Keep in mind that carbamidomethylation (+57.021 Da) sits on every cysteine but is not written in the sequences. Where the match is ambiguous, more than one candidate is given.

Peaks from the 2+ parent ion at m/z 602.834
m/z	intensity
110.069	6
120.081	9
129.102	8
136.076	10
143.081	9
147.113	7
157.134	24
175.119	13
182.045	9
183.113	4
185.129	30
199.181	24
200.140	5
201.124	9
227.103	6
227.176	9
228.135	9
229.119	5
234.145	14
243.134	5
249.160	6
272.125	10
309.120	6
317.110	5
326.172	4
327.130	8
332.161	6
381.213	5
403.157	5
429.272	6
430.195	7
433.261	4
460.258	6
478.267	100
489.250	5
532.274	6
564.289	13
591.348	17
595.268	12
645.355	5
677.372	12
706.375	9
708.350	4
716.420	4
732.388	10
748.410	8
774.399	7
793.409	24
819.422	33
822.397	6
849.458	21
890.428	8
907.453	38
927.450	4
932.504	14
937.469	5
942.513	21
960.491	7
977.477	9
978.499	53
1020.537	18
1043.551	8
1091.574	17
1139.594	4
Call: LALNSDIPFSK
ID confidence: 99%
Monoisotopic mass: 1203.6499 Da; Cleavages seen: 10 of 10; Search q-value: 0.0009; Observed mass: 1203.653 Da; Residues the ladder does not order: none
Explained peaks:
110.069	6	unassigned
120.081	9	imm(F)
129.102	8	y1-H2O
136.076	10	unassigned
143.081	9	unassigned
147.113	7	y1
157.134	24	a2
175.119	13	unassigned
182.045	9	unassigned
183.113	4	unassigned
185.129	30	b2
199.181	24	unassigned
200.140	5	int LN-CO
201.124	9	int DI-CO
227.103	6	unassigned
227.176	9	unassigned
228.135	9	int LN
229.119	5	int DI
234.145	14	y2
243.134	5	unassigned
249.160	6	unassigned
272.125	10	unassigned
309.120	6	unassigned
317.110	5	int NSD
326.172	4	int DIP
327.130	8	unassigned
332.161	6	int PFS
381.213	5	y3
403.157	5	unassigned
429.272	6	unassigned
430.195	7	int LNSD
433.261	4	unassigned
460.258	6	y4-H2O
478.267	100	y4
489.250	5	unassigned
532.274	6	unassigned
564.289	13	unassigned
591.348	17	y5
595.268	12	unassigned
645.355	5	unassigned
677.372	12	unassigned
706.375	9	y6
708.350	4	unassigned
716.420	4	unassigned
732.388	10	unassigned
748.410	8	unassigned
774.399	7	unassigned
793.409	24	y7
819.422	33	unassigned
822.397	6	unassigned
849.458	21	unassigned
890.428	8	y8-NH3
907.453	38	y8
927.450	4	unassigned
932.504	14	unassigned
937.469	5	unassigned
942.513	21	unassigned
960.491	7	unassigned
977.477	9	unassigned
978.499	53	unassigned
1020.537	18	y9
1043.551	8	unassigned
1091.574	17	y10
1139.594	4	unassigned
Probable second peptide in the scan: AAEISSILEDR, charge 2, m/z 602.32; its peaks: b2 143.081, y1 175.119, b3 272.125, y4 532.274, y5 645.355, y6 732.388, y7 819.422, y8 932.504

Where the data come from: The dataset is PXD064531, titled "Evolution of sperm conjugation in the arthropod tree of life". Sample conditions: organism: Cuerna striata; material: spermatostyles (pooled from several males); extract: SDS-PAGE gel slice, in-gel tryptic digest; fraction: gel slice 2. Proteolytic enzyme: trypsin. Spectra from Orbitrap Fusion Lumos.